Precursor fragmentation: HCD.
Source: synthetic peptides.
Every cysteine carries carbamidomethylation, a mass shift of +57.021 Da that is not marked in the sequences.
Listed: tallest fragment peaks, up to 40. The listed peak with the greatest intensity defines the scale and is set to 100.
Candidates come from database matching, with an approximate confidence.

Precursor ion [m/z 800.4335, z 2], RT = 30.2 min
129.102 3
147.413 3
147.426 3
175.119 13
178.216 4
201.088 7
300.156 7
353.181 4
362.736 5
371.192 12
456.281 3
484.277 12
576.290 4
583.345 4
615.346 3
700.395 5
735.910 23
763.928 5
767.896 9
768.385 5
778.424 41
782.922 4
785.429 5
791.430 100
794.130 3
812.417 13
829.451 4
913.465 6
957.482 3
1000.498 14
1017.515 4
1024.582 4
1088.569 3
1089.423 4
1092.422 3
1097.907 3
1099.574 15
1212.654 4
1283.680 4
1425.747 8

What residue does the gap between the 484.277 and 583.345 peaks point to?
Gap: 99.068 | Match: valine (V) | Residue mass: 99.068

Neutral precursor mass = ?
It comes to 1598.852 Da, via (m/z − 1.00728) × 2.

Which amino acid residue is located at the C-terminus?
Arginine, i.e. R.

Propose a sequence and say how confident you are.
EAVAIVSTPRSQWR
Assignment confidence: secure

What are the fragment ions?
- y1, 175.119
- b2, 201.088
- b3, 300.156
- b4-H2O, 353.181
- b4, 371.192
- a5, 456.281
- b5, 484.277
- y4, 576.290
- b6, 583.345
- y10++, 615.346
- y12++, 700.395
- y13++, 735.910
- precursor-H2O++, 791.430
- y6-NH3, 812.417
- y6, 829.451
- y7-NH3, 913.465
- y8-NH3, 1000.498
- y8, 1017.515
- b10, 1024.582
- y9-NH3, 1099.574
- y10-NH3, 1212.654
- y11-NH3, 1283.680
- b13, 1425.747